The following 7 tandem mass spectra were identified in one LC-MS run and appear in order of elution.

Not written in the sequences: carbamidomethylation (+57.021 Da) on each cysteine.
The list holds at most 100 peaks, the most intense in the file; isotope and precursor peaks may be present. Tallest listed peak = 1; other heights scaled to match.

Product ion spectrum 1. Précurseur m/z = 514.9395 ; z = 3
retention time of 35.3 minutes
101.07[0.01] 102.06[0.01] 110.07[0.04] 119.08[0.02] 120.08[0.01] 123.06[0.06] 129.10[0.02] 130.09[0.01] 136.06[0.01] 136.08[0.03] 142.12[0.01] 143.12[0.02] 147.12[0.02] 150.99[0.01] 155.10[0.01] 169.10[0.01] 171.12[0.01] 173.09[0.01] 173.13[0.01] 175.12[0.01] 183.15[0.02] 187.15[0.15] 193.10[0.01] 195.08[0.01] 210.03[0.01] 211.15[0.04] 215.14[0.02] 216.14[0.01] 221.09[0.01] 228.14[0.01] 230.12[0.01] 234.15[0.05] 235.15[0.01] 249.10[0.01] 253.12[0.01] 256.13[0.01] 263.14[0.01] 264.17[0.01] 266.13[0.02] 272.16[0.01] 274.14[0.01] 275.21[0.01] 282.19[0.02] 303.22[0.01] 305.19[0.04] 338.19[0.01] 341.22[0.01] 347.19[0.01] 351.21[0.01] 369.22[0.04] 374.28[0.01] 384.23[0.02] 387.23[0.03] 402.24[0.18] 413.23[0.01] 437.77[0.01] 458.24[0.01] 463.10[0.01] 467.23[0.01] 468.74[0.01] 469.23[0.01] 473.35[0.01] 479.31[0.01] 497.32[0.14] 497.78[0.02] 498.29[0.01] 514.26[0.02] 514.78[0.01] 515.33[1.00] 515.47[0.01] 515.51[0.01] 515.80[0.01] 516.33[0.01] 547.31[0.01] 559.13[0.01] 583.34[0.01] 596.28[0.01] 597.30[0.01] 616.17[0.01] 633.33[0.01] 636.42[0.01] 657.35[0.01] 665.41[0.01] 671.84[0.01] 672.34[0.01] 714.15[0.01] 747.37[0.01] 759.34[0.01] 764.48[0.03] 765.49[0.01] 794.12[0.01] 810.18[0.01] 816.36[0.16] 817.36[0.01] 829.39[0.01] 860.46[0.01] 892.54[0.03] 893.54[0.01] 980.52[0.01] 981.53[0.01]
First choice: TQGYIDNDYVVKK
Reliability: high, 90%
Other candidates: none
Bonds covered: 8 of 12
Precursor neutral mass: 1541.797 Da
Peak annotations:
  147.12 y1 +K
  275.21 y2 +K
  374.28 y3 +V
  473.35 y4 +V
  636.42 y5 +Y
  980.52 y8 +DND
  547.31 y9 2+ +I
  657.35 y11 2+ +GY
  230.12 b2 +TQ
  129.10 y1-H2O
  130.09 y1-NH3
  101.07 Imm-Q
  136.08 Imm-Y
  981.53 y8 iso1
Further peaks fit a co-eluting peptide: TIGYEEYR (2+, m/z 515.75): y1 175.12, b2 215.14, b3 272.16, y2 338.19, y3 467.23, y4 596.28, y5 759.34, y6 816.36

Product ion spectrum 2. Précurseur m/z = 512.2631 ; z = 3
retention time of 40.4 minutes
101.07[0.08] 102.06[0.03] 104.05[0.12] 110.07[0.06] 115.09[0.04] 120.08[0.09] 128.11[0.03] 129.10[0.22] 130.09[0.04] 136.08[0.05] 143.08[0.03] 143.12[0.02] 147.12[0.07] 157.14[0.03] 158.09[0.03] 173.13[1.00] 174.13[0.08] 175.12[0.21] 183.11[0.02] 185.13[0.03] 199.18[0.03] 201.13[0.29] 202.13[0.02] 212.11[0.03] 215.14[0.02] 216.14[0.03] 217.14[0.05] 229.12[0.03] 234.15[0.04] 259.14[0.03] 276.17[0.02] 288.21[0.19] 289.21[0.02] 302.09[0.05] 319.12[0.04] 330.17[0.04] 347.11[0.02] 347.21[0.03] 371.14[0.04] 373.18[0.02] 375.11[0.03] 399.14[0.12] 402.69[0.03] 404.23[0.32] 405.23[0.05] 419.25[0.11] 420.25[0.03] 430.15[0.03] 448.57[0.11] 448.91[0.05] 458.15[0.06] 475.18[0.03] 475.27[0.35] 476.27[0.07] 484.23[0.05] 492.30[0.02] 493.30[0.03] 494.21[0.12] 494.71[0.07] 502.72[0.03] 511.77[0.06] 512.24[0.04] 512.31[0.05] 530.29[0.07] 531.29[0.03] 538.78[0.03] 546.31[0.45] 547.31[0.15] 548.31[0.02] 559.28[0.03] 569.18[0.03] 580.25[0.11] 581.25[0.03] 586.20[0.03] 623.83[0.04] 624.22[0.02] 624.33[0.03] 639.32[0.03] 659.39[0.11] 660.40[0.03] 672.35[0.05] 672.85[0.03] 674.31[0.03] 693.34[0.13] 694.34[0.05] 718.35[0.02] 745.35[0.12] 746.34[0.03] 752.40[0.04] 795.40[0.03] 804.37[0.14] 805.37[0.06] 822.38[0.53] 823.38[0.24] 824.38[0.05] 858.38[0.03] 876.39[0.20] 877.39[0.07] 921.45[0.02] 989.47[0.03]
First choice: SKEDVDAMIAAGATR
Reliability: very high, 99%
Other candidates: none
Bonds covered: 11 of 14
Protein match: Deoxyribose-phosphate aldolase (deoC, A0A1D2K9D2)
Protein positions: 188-202
Taxon: Brochothrix thermosphacta
Precursor neutral mass: 1533.767 Da
Peak annotations:
  175.12 y1 +R
  276.17 y2 +T
  347.21 y3 +A
  404.23 y4 +G
  475.27 y5 +A
  546.31 y6 +A
  659.39 y7 +I
  216.14 b2 +SK
  559.28 b5 +EDV
  674.31 b6 +D
  745.35 b7 +A
  373.18 b7 2+
  876.39 b8 +M
  989.47 b9 +I
  158.09 y1-NH3
  259.14 y2-NH3
  858.38 b8-H2O
  102.06 Imm-E
  104.05 Imm-M
  405.23 y4 iso1
  476.27 y5 iso1
  547.31 y6 iso1
  548.31 y6 iso2
  660.40 y7 iso1
  746.34 b7 iso1
  877.39 b8 iso1

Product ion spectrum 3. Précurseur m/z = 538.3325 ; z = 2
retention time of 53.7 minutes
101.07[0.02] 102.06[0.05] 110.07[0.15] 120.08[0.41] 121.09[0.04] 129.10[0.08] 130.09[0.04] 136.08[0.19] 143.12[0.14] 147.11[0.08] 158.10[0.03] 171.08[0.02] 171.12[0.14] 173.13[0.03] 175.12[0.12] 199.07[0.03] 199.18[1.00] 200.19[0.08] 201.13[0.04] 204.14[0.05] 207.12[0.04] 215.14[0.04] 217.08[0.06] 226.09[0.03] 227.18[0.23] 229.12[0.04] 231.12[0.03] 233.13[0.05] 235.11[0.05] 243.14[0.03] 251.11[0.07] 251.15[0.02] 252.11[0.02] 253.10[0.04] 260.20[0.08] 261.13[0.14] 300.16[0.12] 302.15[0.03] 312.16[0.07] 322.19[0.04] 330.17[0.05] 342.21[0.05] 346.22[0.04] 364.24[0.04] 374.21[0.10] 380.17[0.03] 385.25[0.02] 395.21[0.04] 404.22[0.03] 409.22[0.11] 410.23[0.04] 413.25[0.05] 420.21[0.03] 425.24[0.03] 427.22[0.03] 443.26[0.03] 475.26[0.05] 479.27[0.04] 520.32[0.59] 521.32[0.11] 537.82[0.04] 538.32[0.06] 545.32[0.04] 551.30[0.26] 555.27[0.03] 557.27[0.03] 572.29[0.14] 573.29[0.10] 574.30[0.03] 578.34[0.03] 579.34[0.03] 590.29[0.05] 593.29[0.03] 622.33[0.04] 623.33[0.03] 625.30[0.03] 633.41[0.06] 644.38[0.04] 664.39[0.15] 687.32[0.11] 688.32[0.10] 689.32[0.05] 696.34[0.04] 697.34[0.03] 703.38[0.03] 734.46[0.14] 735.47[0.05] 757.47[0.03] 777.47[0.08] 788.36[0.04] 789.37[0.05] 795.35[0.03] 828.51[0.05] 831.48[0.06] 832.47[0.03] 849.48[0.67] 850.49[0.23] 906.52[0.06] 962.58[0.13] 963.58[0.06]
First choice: LLDTLPYIK
Reliability: very high, 99%
Other candidates: none
Bonds covered: 7 of 8
Precursor neutral mass: 1074.650 Da
Peak annotations:
  147.11 y1 +K
  260.20 y2 +I
  520.32 y4 +PY
  633.41 y5 +L
  734.46 y6 +T
  849.48 y7 +D
  425.24 y7 2+
  962.58 y8 +L
  227.18 b2 +LL
  342.21 b3 +D
  443.26 b4 +T
  129.10 y1-H2O
  130.09 y1-NH3
  831.48 y7-H2O
  199.18 a2
  312.16 int. LDT-H2O
  330.17 int. LDT
  374.21 int. LPY
  427.22 int. DTLP
  475.26 int. TLPY
  136.08 Imm-Y
  200.19 a2 iso1
  521.32 y4 iso1
  735.47 y6 iso1
  832.47 y7-H2O iso1
  850.49 y7 iso1
  963.58 y8 iso1
Further peaks fit a co-eluting peptide: FTALVVVGDR (2+, m/z 538.82): y1 175.12, y5 545.32, y6 644.38, y7 757.47, y8 828.51

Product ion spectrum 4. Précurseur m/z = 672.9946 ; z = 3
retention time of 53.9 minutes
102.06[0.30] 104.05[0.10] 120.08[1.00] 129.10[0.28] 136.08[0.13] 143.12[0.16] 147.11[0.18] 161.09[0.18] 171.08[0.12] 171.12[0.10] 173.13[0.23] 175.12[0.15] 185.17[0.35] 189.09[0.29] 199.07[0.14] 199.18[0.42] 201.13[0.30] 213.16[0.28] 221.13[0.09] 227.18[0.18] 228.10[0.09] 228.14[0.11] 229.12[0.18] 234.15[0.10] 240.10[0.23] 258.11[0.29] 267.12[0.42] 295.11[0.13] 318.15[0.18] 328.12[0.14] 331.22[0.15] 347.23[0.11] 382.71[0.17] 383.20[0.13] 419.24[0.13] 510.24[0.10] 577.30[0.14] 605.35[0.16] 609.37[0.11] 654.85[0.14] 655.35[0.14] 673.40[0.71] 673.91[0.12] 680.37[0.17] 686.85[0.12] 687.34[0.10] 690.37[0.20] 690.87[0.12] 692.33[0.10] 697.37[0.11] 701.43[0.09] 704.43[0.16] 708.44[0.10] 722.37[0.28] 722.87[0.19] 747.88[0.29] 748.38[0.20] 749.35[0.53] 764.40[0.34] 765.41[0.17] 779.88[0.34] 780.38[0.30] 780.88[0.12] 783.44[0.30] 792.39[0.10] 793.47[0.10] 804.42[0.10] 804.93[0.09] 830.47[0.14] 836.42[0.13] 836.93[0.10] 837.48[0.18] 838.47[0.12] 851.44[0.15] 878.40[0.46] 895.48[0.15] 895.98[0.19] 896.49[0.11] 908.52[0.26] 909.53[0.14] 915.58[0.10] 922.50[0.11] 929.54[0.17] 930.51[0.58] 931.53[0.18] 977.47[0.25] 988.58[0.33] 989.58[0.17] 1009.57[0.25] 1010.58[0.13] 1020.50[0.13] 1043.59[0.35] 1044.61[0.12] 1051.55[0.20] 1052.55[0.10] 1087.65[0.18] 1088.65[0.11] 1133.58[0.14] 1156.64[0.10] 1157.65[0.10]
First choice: ESELDAAM[Oxidation]TEAFLFDRR
Reliability: high, 90%
Other candidates: none
Bonds covered: 6 of 16
Protein match: D-alanine--D-alanine ligase (ddl, A0A1D2KKK7)
Protein positions: 203-219
Taxon: Brochothrix thermosphacta
Precursor neutral mass: 2015.962 Da
Peak annotations:
  175.12 y1 +R
  331.22 y2 +R
  686.85 y11 2+
  722.37 y12 2+ +A
  779.88 y13 2+ +D
  836.42 y14 2+ +L
  654.85 y11-CH4SO 2+
  690.37 y12-CH4SO 2+
  747.88 y13-CH4SO 2+
  804.42 y14-CH4SO 2+
  199.07 b2-H2O
  328.12 b3-H2O
  102.06 a1
  189.09 a2
  104.05 Imm-M
  120.08 Imm-F
  655.35 y11-CH4SO 2+ iso1
  690.87 y12-CH4SO 2+ iso1
  722.87 y12 2+ iso1
  748.38 y13-CH4SO 2+ iso1
  780.38 y13 2+ iso1
  780.88 y13 2+ iso2
  804.93 y14-CH4SO 2+ iso1
  836.93 y14 2+ iso1

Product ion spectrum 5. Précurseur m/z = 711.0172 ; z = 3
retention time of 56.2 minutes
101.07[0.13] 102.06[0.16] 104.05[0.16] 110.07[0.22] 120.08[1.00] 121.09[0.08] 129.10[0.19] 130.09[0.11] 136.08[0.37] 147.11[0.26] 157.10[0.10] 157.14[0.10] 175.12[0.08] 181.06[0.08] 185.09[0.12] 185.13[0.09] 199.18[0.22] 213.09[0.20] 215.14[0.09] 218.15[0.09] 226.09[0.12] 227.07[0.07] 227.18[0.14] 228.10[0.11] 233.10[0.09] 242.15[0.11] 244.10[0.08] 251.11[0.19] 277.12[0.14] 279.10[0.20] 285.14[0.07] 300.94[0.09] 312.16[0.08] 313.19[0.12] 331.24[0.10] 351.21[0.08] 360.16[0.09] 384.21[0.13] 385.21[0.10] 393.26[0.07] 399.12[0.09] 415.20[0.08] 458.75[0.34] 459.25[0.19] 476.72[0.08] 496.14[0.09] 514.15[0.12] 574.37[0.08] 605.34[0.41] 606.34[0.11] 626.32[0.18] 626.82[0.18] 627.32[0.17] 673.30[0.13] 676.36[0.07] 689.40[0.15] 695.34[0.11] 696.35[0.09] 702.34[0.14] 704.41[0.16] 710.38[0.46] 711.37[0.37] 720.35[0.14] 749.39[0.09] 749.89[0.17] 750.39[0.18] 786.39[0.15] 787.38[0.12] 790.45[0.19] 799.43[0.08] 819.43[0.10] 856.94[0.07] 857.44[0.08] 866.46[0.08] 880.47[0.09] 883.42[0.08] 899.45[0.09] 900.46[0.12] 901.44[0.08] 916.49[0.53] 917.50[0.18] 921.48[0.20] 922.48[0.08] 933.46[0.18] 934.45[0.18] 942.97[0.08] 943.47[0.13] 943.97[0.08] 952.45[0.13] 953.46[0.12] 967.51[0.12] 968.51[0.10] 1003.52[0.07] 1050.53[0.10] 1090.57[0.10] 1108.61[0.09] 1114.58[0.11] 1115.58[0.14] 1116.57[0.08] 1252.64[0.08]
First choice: SPMVGTFYSASSPDVPDFVK
Reliability: high, 90%
Other candidates: none
Bonds covered: 11 of 19
Protein match: Biotin carboxyl carrier protein of acetyl-CoA carboxylase (accB, A0A1D2L755)
Protein positions: 81-100
Taxon: Brochothrix thermosphacta
Precursor neutral mass: 2130.030 Da
Peak annotations:
  147.11 y1 +K
  393.26 y3 +FV
  605.34 y5 +PD
  704.41 y6 +V
  819.43 y7 +D
  916.49 y8 +P
  458.75 y8 2+
  1003.52 y9 +S
  185.09 b2 +SP
  415.20 b4 +MV
  720.35 b7 +GTF
  883.42 b8 +Y
  129.10 y1-H2O
  130.09 y1-NH3
  702.34 b7-H2O
  157.10 a2
  312.16 int. PDV
  360.16 int. PDF
  104.05 Imm-M
  120.08 Imm-F
  136.08 Imm-Y
  121.09 Imm-F iso1
  459.25 y8 2+ iso1
  606.34 y5 iso1
  917.50 y8 iso1

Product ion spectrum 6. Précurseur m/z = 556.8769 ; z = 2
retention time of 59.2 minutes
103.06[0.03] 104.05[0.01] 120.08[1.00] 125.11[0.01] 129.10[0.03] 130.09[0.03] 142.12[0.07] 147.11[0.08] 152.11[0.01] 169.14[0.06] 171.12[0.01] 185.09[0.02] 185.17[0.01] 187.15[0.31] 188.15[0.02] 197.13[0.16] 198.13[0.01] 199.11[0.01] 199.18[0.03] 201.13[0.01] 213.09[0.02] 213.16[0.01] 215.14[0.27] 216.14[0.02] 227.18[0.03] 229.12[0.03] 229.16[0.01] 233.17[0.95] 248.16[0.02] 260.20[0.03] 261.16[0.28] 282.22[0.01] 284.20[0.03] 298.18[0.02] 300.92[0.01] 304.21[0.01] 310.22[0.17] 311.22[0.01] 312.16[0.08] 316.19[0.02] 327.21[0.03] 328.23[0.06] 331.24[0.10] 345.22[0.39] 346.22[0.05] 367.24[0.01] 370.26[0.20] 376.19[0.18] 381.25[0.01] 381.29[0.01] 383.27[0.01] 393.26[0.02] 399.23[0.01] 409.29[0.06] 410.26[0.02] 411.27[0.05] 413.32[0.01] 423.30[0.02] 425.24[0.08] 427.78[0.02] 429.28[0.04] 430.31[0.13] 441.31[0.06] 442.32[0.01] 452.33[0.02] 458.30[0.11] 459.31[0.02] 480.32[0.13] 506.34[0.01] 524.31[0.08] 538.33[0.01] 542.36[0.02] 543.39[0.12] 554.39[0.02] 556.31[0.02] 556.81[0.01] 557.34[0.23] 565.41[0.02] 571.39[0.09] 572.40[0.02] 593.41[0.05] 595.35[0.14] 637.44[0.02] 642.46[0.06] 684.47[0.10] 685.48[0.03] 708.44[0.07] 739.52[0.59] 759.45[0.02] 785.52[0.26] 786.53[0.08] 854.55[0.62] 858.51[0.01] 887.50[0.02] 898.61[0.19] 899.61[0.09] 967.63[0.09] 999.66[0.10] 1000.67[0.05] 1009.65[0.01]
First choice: ITITLLLPTK
Reliability: very high, 99%
Other candidates: none
Bonds covered: 9 of 9
Precursor neutral mass: 1111.739 Da
Peak annotations:
  147.11 y1 +K
  248.16 y2 +T
  345.22 y3 +P
  458.30 y4 +L
  571.39 y5 +L
  684.47 y6 +L
  785.52 y7 +T
  898.61 y8 +I
  999.66 y9 +T
  215.14 b2 +IT
  328.23 b3 +I
  429.28 b4 +T
  542.36 b5 +L
  129.10 y1-H2O
  130.09 y1-NH3
  327.21 y3-H2O
  197.13 b2-H2O
  310.22 b3-H2O
  411.27 b4-H2O
  637.44 b6-H2O
  187.15 a2
  298.18 int. TIT-H2O
  316.19 int. TIT
  441.31 int. ITLL
  188.15 a2 iso1
  198.13 b2-H2O iso1
  216.14 b2 iso1
  311.22 b3-H2O iso1
  346.22 y3 iso1
  442.32 int. ITLL iso1
  459.31 y4 iso1
  572.40 y5 iso1
  685.48 y6 iso1
  786.53 y7 iso1
  899.61 y8 iso1
  1000.67 y9 iso1
Further peaks fit a co-eluting peptide: FLDPVIVALK (2+, m/z 557.86): y2 260.20, b2 261.16, y3 331.24, b3 376.19, y4 430.31, y5 543.39, y6 642.46, y7 739.52, y8 854.55, y9 967.63

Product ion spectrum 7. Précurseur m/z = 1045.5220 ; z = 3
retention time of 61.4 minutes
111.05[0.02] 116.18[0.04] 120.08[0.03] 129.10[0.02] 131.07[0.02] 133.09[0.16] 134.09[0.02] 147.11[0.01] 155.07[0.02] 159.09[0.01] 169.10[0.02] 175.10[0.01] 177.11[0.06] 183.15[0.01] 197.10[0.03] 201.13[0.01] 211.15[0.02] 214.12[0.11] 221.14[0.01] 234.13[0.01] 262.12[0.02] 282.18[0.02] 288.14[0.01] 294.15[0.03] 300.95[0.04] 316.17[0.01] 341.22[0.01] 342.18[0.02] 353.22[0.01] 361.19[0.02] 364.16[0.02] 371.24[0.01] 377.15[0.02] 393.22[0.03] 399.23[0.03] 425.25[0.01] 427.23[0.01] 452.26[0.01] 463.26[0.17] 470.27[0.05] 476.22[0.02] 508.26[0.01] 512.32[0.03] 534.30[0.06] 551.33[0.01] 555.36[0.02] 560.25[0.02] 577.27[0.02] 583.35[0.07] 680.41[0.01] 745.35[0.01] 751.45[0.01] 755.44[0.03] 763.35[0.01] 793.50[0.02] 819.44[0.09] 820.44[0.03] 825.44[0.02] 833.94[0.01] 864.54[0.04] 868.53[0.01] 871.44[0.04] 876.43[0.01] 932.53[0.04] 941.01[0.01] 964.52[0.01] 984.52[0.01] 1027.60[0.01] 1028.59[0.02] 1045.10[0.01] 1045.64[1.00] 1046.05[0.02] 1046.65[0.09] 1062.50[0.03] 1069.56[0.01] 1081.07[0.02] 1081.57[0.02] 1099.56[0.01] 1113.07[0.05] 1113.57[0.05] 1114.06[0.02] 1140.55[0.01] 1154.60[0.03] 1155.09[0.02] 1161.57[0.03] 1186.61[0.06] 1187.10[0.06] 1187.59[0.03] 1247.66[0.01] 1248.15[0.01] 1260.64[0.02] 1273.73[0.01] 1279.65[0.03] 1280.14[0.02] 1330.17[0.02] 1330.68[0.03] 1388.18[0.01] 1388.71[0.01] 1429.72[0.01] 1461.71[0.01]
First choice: VNFDTWFSEQTLYDDNKVLPTLDVM[Oxidation]K
Reliability: very high, 99%
Other candidates: none
Bonds covered: 16 of 25
Protein match: Arginine--tRNA ligase (argS, A0A2X0RJB0)
Protein positions: 256-281
Taxon: Brochothrix thermosphacta
Precursor neutral mass: 3133.544 Da
Peak annotations:
  147.11 y1 +K
  294.15 y2 +M[Oxidation]
  393.22 y3 +V
  508.26 y4 +D
  819.44 y7 +PTL
  932.53 y8 +L
  1273.73 y11 +NKV
  833.94 y14 2+ +YDD
  941.01 y16 2+ +TL
  1069.56 y18 2+ +EQ
  1113.07 y19 2+ +S
  1186.61 y20 2+ +F
  1279.65 y21 2+ +W
  1330.17 y22 2+ +T
  214.12 b2 +VN
  361.19 b3 +F
  476.22 b4 +D
  577.27 b5 +T
  763.35 b6 +W
  129.10 y1-H2O
  755.44 y7-CH4SO
  868.53 y8-CH4SO
  1081.07 y19-CH4SO 2+
  1154.60 y20-CH4SO 2+
  197.10 b2-NH3
  560.25 b5-NH3
  745.35 b6-H2O
  364.16 int. FDT
  377.15 int. NFD
  427.23 int. PTLD
  120.08 Imm-F
  159.09 Imm-W
  820.44 y7 iso1
  1081.57 y19-CH4SO 2+ iso1
  1113.57 y19 2+ iso1
  1114.06 y19 2+ iso2
  1155.09 y20-CH4SO 2+ iso1
  1280.14 y21 2+ iso1
  1330.68 y22 2+ iso1

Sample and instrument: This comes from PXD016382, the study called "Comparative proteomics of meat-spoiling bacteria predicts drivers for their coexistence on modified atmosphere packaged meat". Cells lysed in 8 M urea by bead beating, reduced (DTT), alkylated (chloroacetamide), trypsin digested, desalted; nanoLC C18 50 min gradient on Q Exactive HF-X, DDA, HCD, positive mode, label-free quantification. Sample conditions: material: bacterial cells; medium: meat simulation medium; time: exponential growth phase. Peptides were generated by digestion with trypsin. The spectra come from Q Exactive HF-X, and fragmentation was by HCD.